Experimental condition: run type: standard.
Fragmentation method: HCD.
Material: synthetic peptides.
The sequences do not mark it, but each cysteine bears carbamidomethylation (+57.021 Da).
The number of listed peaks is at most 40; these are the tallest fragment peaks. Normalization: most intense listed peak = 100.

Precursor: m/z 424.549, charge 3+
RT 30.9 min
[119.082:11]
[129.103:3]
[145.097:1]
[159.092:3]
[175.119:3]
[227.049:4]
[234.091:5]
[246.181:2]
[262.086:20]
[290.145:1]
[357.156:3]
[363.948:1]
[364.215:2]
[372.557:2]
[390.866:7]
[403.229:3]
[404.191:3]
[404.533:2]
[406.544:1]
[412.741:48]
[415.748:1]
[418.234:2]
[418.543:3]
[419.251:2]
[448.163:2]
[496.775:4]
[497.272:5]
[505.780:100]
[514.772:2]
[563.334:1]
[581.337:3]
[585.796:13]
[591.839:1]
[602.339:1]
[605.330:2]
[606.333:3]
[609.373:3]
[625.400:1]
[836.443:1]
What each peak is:
mz,ion
175.119,y1
290.145,y2
364.215,y6++
412.741,y7++
505.780,y8++
585.796,y9++
390.866,y9+++
262.086,b2
448.163,b3
496.775,y8-H2O++
497.272,y8-NH3++
234.091,a2
418.543,precursor-H2O+++
159.092,W immonium
Rank 1: TCWPALPRDR (almost certain, 99%)
Modified residues: only the fixed ones
Chemical formula: C55H86N18O15S
Calculated monoisotopic mass: 1270.6241 Da
Backbone bonds with an ion: 6 of 9
Residues whose order the peaks leave open: A5-R8